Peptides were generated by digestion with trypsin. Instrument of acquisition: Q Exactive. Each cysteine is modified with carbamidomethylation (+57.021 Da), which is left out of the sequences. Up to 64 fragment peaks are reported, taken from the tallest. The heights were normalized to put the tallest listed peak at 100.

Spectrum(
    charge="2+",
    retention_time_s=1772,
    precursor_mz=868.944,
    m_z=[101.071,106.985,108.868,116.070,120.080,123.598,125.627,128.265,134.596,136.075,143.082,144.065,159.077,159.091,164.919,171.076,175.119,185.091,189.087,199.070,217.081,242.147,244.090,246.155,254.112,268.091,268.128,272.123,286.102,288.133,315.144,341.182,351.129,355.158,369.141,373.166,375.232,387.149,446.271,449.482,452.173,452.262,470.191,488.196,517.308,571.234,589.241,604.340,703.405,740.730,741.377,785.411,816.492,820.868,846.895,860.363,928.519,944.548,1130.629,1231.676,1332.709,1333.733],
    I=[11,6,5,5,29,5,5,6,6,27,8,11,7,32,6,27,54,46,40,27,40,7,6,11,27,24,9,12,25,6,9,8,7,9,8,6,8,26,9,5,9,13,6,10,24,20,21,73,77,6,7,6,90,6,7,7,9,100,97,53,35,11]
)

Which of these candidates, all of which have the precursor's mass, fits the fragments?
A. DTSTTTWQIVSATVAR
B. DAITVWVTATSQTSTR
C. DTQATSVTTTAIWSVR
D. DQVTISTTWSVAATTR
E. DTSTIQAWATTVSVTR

A, peptide DTSTTTWQIVSATVAR.

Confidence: firm
Fragment annotation: 175.119: y1; 246.155: y2; 446.271: y4; 517.308: y5; 604.340: y6; 703.405: y7; 816.492: y8; 944.548: y9; 1130.629: y10; 1231.676: y11; 217.081: b2; 199.070: b2-H2O; 286.102: b3-H2O; 387.149: b4-H2O; 488.196: b5-H2O; 589.241: b6-H2O; 189.087: a2; 159.077: int. SA; 242.147: int. QI; 288.133: int. TW; 315.144: int. WQ; 101.071: imm. Q; 159.091: imm. W